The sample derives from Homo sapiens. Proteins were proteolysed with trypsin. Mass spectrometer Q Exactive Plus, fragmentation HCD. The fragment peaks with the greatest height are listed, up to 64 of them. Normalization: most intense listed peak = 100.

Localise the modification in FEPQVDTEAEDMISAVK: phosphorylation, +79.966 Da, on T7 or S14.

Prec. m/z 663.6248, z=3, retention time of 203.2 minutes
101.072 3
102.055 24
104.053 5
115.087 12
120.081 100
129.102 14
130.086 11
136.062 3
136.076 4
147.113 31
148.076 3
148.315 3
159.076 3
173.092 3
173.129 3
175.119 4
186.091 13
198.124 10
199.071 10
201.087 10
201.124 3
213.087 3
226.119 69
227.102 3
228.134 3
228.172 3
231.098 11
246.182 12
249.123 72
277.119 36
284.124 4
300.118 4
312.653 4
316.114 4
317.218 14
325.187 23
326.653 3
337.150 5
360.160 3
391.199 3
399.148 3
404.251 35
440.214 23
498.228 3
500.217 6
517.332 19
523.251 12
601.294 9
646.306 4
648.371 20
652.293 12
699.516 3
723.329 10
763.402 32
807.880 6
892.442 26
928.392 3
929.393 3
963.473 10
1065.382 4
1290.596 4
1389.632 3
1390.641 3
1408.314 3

FEPQVDT[Phospho]EAEDMISAVK, modified at T7. The assignment to T7 agrees with y4 at 404.251, y7 at 763.402 and y8 at 892.442, while the assignment to S14 does not.

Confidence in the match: confident
Interpreted peaks:
imm. F	120.08
a2	249.12
int. PQ	226.12
b2	277.12
y4	404.25
y7	763.40
y1	147.11
y8	892.44
imm. E	102.06
int. PQV	325.19
int. PQVD	440.21
y6	648.37
y5	517.33
y1-H2O	129.10
y3	317.22
y2	246.18
y1-NH3	130.09
int. EA	201.09
y9	963.47
int. PQ-CO	198.12
b5	601.29
y15-H3PO4 2+	807.88
imm. M	104.05
int. AED	316.11
y12-H3PO4	1290.60
y13-H3PO4 13C	1390.64
int. DMI	360.16
y13-H3PO4	1389.63
int. SA	159.08
int. IS	201.12
b8-H3PO4 13C	929.39
b8-H3PO4	928.39
imm. Q	101.07
int. QV	228.13
y2-H2O	228.17
int. IS-CO	173.13
int. EP	227.10
int. EA-CO	173.09